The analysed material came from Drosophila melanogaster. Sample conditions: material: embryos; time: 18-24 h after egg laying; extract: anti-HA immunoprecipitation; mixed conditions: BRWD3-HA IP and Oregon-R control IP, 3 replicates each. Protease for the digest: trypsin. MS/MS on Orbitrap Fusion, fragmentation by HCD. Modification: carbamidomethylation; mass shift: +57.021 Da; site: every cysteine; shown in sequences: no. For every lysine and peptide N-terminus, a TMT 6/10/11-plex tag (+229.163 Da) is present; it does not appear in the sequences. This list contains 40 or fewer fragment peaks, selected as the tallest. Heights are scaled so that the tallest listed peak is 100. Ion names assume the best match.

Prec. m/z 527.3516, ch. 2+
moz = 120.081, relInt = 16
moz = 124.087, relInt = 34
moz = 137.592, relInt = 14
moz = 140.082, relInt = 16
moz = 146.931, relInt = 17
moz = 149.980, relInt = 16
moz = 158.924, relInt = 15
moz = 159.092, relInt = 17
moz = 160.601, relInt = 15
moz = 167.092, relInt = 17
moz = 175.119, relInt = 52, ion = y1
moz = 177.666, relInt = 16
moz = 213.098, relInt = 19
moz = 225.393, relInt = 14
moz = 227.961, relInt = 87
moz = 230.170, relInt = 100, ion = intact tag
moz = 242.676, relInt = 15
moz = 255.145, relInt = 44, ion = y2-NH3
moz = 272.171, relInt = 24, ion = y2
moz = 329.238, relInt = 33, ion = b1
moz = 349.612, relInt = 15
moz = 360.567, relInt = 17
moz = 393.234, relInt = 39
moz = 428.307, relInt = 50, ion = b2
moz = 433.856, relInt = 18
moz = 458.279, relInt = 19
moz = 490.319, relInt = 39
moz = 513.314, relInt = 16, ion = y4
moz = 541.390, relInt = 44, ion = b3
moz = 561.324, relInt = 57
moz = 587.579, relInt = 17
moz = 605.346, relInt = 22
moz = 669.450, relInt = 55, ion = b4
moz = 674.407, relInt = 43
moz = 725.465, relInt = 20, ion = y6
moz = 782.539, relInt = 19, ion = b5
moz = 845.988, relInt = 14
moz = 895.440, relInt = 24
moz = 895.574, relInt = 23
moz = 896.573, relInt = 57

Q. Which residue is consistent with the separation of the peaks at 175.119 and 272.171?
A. Observed 97.052, residue mass 97.053, matched to proline (P).

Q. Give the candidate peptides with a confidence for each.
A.
* VVLQLPR (0.99)

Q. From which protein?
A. Elongator complex protein 1 (Elp1, Q9VGK7), residues 642 to 648 (shared; other genes: 1).

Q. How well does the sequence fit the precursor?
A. Since the calculated m/z is 527.3527, the error works out to -2.1 ppm.

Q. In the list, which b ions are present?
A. b1, b2, b3, b4 and b5.